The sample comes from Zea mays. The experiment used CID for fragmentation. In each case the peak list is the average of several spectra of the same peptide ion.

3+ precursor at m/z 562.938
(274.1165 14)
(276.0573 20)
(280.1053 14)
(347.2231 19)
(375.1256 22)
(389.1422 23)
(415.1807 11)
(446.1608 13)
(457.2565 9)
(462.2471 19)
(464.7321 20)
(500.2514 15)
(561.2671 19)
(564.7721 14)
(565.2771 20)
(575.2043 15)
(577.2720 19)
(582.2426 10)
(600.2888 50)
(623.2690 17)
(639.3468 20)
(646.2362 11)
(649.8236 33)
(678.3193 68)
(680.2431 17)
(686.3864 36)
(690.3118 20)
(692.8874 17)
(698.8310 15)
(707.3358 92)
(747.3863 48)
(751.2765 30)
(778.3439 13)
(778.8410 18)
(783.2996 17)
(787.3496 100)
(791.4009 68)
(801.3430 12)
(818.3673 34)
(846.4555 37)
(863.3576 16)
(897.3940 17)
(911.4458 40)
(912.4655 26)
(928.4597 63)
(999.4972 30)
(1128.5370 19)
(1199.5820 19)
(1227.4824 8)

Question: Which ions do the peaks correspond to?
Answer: b2 = 274.1165; int. C[+57.0215]D = 276.0573; y3 = 347.2231; int. C[+57.0215]DV = 375.1256; b3 = 389.1422; int. DVAE = 415.1807; int. C[+57.0215]DVA = 446.1608; y4 = 462.2471; y8++ = 464.7321; y9++ = 500.2514; y10++ = 564.7721; y10++ isotope = 565.2771; y5 = 577.2720; y11++ = 600.2888; y12++ = 649.8236; y6 = 678.3193; y13++ = 707.3358; y14-H2O++ = 778.3439; y14-NH3++ = 778.8410; y14++ = 787.3496; y7 = 791.4009; y8 = 928.4597; y9 = 999.4972; y10 = 1128.5370; y11 = 1199.5820

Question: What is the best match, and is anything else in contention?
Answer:
* LC[+57.0215]DVAEAHLTDDTVK, almost certain, 99%

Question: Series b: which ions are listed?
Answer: b2 and b3.